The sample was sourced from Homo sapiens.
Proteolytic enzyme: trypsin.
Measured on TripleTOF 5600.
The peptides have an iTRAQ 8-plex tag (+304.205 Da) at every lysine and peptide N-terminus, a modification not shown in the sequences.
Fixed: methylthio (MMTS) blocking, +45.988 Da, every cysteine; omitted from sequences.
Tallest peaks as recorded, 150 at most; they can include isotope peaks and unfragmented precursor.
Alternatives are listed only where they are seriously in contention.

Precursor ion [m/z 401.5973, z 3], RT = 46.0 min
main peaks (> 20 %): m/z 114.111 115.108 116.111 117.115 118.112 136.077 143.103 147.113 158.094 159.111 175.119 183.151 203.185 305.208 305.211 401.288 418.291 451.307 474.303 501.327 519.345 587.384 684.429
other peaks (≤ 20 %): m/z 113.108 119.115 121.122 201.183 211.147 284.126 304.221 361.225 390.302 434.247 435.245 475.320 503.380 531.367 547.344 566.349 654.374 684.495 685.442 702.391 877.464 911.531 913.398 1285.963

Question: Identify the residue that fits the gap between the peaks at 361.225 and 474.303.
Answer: The residue mass of leucine or isoleucine (L/I) is 113.084, which matches the gap of 113.078.

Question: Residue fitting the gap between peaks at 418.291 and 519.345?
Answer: Observed 101.054, residue mass 101.048, matched to threonine (T).

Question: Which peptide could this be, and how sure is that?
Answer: LTPLLSVR (confidence 0.99)

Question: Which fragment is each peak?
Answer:
m/z 175.119: y1
m/z 361.225: y3
m/z 474.303: y4
m/z 587.384: y5
m/z 684.429: y6
m/z 418.291: b1
m/z 519.345: b2
m/z 158.094: y1-NH3
m/z 501.327: b2-H2O
m/z 390.302: a1
m/z 305.211: cleaved tag
m/z 113.108: tag reporter
m/z 114.111: tag reporter
m/z 115.108: tag reporter
m/z 116.111: tag reporter
m/z 117.115: tag reporter
m/z 118.112: tag reporter
m/z 119.115: tag reporter
m/z 121.122: tag reporter

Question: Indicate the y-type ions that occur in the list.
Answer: y1, y3, y4, y5 and y6.